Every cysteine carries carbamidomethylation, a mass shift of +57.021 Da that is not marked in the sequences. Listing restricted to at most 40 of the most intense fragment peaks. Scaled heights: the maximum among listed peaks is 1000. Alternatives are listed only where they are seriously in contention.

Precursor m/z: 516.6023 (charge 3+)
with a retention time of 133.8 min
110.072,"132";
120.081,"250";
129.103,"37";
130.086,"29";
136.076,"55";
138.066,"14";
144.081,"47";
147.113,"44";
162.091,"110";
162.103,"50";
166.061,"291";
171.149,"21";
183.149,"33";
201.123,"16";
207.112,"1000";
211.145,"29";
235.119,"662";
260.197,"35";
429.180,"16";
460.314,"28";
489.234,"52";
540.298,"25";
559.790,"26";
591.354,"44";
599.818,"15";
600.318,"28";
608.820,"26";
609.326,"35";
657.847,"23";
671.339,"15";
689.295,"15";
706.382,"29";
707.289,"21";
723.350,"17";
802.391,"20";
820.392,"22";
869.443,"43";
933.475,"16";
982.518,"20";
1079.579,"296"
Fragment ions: 147.113 y1+ +K | 260.197 y2+ +L | 460.314 y4+ +SL | 591.354 y5+ +M | 706.382 y6+ +N[Deamidated] | 869.443 y7+ +Y | 982.518 y8+ +L | 1079.579 y9+ +P | 540.298 y9++ | 608.820 y10++ +H | 129.103 y1-H2O+ | 130.086 y1-NH3+ | 599.818 y10-H2O++ | 600.318 y10-NH3++ | 207.112 a2+ | 183.149 internal PL-CO | 201.123 internal SL | 211.145 internal PL | 235.119 internal PH | 489.234 internal PLYN[Deamidated] | 723.350 internal PHPLYN[Deamidated] | 110.072 immonium H | 120.081 immonium F | 136.076 immonium Y | 609.326 y10++ M+1
First choice: SFPHPLYN[Deamidated]MSLLK [0.99]
Mods: deamidation on N8
Error: -0.2 ppm
Share of listed intensity explained: 81%
Taxon: Homo sapiens
Neutral mass: 1546.785 Da

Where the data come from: Species: Homo sapiens. Sample details: material: prostate tissue, FFPE radical prostatectomy; method: Super-SILAC spike-in standard, Q Exactive; extract: whole cell protein extract, FASP digest, SAX fractionation. Fragment ions were generated by HCD.